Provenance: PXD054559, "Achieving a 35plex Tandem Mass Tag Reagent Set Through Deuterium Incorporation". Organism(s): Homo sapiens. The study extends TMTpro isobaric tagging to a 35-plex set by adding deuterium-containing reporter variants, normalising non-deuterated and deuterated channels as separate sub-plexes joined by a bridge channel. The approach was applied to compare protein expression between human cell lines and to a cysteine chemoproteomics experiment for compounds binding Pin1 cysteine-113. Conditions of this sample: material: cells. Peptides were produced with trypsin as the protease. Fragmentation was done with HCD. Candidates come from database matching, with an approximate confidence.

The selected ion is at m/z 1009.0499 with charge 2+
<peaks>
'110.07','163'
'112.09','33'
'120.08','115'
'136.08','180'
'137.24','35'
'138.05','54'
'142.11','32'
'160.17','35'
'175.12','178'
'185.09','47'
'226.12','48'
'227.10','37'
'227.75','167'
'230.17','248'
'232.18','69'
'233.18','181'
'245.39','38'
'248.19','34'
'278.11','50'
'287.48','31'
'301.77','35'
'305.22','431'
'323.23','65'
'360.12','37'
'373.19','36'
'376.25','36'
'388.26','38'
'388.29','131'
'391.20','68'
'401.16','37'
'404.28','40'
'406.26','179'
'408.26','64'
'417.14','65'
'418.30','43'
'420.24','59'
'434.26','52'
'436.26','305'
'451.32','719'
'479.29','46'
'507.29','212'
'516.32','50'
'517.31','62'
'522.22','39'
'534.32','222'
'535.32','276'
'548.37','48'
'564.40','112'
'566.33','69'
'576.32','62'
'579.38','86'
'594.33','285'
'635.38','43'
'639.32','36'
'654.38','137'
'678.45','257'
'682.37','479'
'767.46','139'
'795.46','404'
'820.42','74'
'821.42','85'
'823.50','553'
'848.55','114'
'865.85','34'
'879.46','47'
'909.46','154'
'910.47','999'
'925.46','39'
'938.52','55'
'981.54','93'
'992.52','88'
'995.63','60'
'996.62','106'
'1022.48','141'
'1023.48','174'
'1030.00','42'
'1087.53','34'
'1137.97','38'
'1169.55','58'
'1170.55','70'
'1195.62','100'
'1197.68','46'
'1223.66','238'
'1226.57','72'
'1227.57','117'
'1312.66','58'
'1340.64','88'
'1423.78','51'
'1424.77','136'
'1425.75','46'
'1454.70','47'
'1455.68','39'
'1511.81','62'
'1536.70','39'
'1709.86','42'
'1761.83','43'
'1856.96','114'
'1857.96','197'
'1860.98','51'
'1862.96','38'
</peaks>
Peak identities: imm(F) = 120.08, intact tag = 305.22, int. SPES = 401.16, a1 = 408.26, b1 = 436.26, y1 = 451.32, a2 = 479.29, b2 = 507.29, y2 = 564.40, a3 = 566.33, b3-H2O = 576.32, b3 = 594.33, y3 = 678.45, b5 = 820.42, y5 = 848.55, y6 = 995.63, b7 = 1022.48, b7 13C = 1023.48, b8 = 1169.55, b8 13C = 1170.55, y8 = 1197.68, b9 = 1226.57, y10 = 1423.78
Plausible peptides:
1. (tmtpro)-MASPESDFGINLK(tmtpro) | very high, 99%
Modified residues: a TMTpro tag on the N-terminus and a TMTpro tag on K13 | Calculated mass: 2016.0847 Da | Error: +0.3 ppm | Share of listed intensity explained: 30% | Cleavages seen: 10 of 12 | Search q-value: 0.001 | Source protein: Neuroblast differentiation-associated protein AHNAK (AHNAK, Q09666) | Species: Homo sapiens | Termini: one end was not made by the enzyme | Residues the ladder does not order: P4-E5, S6-D7